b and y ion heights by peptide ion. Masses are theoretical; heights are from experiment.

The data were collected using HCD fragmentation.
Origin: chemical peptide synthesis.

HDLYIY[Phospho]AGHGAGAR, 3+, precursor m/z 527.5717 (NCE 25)
moz:722.324; height:100; id:y13²⁺
moz:253.093; height:84; id:b2
moz:608.269; height:69; id:y11²⁺
moz:664.811; height:65; id:y12²⁺
moz:431.236; height:60; id:y5
moz:284.651; height:43; id:y6²⁺
moz:526.737; height:25; id:y10²⁺
moz:470.195; height:23; id:y9²⁺
moz:575.740; height:23; id:b9²⁺
moz:175.119; height:19; id:y1
moz:443.181; height:19; id:b6²⁺
moz:348.680; height:14; id:y8²⁺
moz:366.177; height:13; id:b3
moz:939.383; height:13; id:y9

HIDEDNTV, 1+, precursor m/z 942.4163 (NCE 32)
moz:251.150; height:100; id:b2
moz:610.247; height:61; id:b5
moz:724.290; height:44; id:b6
moz:366.177; height:40; id:b3
moz:495.220; height:31; id:b4
moz:825.337; height:21; id:b7

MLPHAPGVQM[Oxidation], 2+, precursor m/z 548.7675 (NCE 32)
moz:166.053; height:100; id:y1
moz:550.281; height:50; id:b5
moz:547.254; height:40; id:y5
moz:852.403; height:33; id:y8
moz:803.423; height:27; id:b8
moz:294.112; height:18; id:y2
moz:245.132; height:16; id:b2
moz:479.243; height:14; id:b4
moz:931.482; height:14; id:b9
moz:704.355; height:12; id:b7
moz:483.247; height:10; id:y9²⁺
moz:618.292; height:10; id:y6
moz:755.350; height:4; id:y7
moz:426.705; height:3; id:y8²⁺
moz:466.245; height:3; id:b9²⁺
moz:965.487; height:2; id:y9